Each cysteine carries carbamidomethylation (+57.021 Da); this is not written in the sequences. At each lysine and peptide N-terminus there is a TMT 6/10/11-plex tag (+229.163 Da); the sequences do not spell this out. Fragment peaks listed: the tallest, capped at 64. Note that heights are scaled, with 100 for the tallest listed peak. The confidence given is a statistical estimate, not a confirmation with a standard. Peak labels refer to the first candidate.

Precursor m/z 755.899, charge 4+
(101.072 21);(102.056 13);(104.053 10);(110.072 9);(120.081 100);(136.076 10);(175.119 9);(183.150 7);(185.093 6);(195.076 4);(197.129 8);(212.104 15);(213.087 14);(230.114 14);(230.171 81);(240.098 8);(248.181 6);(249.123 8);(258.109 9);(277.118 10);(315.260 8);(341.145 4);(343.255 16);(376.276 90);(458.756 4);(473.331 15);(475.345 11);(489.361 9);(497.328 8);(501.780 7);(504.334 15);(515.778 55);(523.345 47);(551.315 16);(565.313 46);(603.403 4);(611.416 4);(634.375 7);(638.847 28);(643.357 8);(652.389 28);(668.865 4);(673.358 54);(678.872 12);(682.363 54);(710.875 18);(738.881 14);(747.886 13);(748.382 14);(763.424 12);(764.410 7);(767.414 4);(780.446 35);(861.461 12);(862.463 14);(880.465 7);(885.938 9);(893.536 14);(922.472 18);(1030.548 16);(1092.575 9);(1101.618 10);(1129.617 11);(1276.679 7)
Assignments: y(1) +K (376.276), y(2) +F (523.345), y(3) +E (652.389), y(4) +Q (780.446), y(5) +I (893.536), b(7) 2+ (458.756), b(8) +N (1030.548), b(8) 2+ (515.778), b(9) +V (1129.617), b(9) 2+ (565.313), b(10) +F (1276.679), b(10) 2+ (638.847), b(11) 2+ +S (682.363), b(12) 2+ +M (747.886), b(14) 2+ +FE (885.938), y(3)-H2O (634.375), y(4)-NH3 (763.424), b(11)-H2O 2+ (673.358), b(12)-H2O 2+ (738.881), a(9) (1101.618), internal QT-H2O (212.104), internal QT (230.114), internal EQ-H2O (240.098), internal FE-CO (249.123), internal EQ (258.109), internal FE (277.118), imm. Q (101.072), imm. E (102.056), imm. M (104.053), imm. F (120.081), whole tag (230.171), b(12) 2+ isotope (748.382)
Matches:
1. RIEGGSSNVFSMFEQTQIQEFK: secure
Formula: C128[13C]8H212N32[15N]2O41S; Intensity explained: 74%; Measured neutral mass: 3019.567 Da; Order not shown by the fragments: R1-S7, F13-E14, Q15-Q17

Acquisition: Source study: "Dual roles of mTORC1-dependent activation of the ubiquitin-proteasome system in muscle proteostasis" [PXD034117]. The sample was prepared from Mus musculus. Recorded for this sample: material: skeletal muscle. Peptides were produced with trypsin as the protease. The mass spectrometer was Q Exactive HF.